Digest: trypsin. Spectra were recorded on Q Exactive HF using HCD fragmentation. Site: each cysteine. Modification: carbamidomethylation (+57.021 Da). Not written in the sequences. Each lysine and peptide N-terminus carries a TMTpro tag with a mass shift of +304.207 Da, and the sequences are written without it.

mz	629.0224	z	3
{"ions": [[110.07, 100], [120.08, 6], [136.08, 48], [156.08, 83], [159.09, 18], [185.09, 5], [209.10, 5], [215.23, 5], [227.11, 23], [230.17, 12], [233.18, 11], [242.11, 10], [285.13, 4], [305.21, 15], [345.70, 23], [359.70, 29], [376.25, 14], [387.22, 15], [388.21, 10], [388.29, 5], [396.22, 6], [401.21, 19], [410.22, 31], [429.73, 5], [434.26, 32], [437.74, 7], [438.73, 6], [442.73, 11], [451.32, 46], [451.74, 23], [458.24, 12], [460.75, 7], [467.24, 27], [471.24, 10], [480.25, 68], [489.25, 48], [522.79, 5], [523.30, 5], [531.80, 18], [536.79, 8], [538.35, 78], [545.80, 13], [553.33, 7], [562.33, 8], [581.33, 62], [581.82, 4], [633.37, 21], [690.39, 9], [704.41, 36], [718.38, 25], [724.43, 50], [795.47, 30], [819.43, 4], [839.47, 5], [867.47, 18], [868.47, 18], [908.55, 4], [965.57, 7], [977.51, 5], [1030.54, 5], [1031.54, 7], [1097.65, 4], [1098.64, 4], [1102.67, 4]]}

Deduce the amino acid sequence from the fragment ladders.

Precursor: m/z 629.0224; charge: 3+; neutral mass: 1884.045 Da.

The y ions, taken from the C-terminus, build up from water plus a proton (19.018):
y1 451.32: +432.30 = K(+304.21)
y2 538.35: +87.03 = S
y3 724.43: +186.08 = W
y4 795.47: +71.04 = A
y5 908.55: +113.08 = L/I
y6 965.57: +57.02 = G
Step from the last y ion to MH+: 919.48 = an unassigned stretch

b series read N-terminus first; origin at a proton (1.007):
b1 434.26: +433.25 = E with the terminal +304.21
b2 581.33: +147.07 = F
b3 718.38: +137.05 = H
b4 819.43: +101.05 = T
b6 977.51: +158.08 = a gap that fits A + S, or G + T (order open)

From b 819.43, y 965.57 and the neutral mass: 101.06 = T

The spectrum is assigned to EFHTTGLAWSK, calculated mass 1884.039 Da. These steps cannot tell L from I.

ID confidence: 99%
Peaks accounted for:
110.07,imm(H)
120.08,imm(F)
159.09,imm(W)
285.13,internal FH
305.21,intact tag
359.70,b3(2+)
401.21,b4-H2O(2+)
410.22,b4(2+)
434.26,b1
451.32,y1
451.74,b5-H2O(2+)
458.24,internal LAWS
460.75,b5(2+)
480.25,b6-H2O(2+)
489.25,b6(2+)
536.79,b7-H2O(2+)
538.35,y2
545.80,b7(2+)
553.33,a2
581.33,b2
690.39,a3
718.38,b3
724.43,y3
795.47,y4
819.43,b4
908.55,y5
965.57,y6
977.51,b6